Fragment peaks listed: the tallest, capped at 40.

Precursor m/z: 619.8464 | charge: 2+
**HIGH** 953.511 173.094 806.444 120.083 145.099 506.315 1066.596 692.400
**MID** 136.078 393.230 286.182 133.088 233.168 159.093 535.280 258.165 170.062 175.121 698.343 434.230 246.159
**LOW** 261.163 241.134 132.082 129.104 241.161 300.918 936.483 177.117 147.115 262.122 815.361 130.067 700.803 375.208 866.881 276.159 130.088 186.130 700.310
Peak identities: 175.121 -> y1 +R, 246.159 -> y2 +A, 393.230 -> y3 +F, 506.315 -> y4 +L, 692.400 -> y5 +W, 806.444 -> y6 +N, 953.511 -> y7 +F, 1066.596 -> y8 +I, 173.094 -> b2 +TA, 286.182 -> b3 +I, 936.483 -> y7-NH3, 145.099 -> a2, 233.168 -> internal-IF-CO, 261.163 -> internal-IF, 262.122 -> internal-FN, 375.208 -> internal-IFN, 120.083 -> imm F, 159.093 -> imm W
Proposed peptide: TAIFNWLFAR - 99%
Modified residues: none; Molecular formula: C61H87N15O13; Share of listed intensity explained: 73%; Bonds covered: 8 of 9; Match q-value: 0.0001; Measured neutral mass: 1237.678 Da; Residues the ladder does not order: T1-A2

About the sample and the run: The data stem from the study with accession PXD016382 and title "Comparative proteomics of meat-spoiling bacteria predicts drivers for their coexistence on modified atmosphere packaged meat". Sample conditions: material: bacterial cells; medium: meat simulation medium; time: exponential growth phase. Digestion was done with trypsin. Acquisition: HCD on Q Exactive HF-X.